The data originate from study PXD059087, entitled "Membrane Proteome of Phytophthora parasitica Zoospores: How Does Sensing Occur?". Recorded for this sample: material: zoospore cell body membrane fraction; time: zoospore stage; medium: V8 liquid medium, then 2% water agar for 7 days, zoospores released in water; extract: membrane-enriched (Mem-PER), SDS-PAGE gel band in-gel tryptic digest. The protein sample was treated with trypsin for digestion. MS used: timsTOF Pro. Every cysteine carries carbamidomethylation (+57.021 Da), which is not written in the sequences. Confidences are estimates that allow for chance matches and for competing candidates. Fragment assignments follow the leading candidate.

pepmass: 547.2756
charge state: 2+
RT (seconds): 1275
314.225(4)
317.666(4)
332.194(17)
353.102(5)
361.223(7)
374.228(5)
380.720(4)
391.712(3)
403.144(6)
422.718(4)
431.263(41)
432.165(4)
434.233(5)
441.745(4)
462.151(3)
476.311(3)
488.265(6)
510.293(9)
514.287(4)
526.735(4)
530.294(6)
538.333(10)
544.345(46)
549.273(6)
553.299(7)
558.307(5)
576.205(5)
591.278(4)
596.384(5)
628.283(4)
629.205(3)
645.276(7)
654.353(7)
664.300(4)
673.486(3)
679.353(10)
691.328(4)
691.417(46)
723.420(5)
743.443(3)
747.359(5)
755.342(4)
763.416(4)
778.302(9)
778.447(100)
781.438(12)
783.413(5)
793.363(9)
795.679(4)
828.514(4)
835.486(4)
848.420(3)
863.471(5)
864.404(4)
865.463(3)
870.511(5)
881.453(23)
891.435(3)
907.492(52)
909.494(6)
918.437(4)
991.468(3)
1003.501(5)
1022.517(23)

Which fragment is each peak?
332.194 -> y4, 380.720 -> y8-H2O++, 403.144 -> b4, 431.263 -> y5, 544.345 -> y6, 691.417 -> y7, 778.447 -> y8, 907.492 -> y9, 1022.517 -> y10

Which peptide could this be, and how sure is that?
{"ADESFLVGAGK": "confident"}

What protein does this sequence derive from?
pyruvate carboxylase (L914_01321, W2P382), residues 114 to 124 (not unique: other genes encoding it, 4).

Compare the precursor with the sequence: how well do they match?
The calculated m/z is 547.2798, so the error is -7.8 ppm.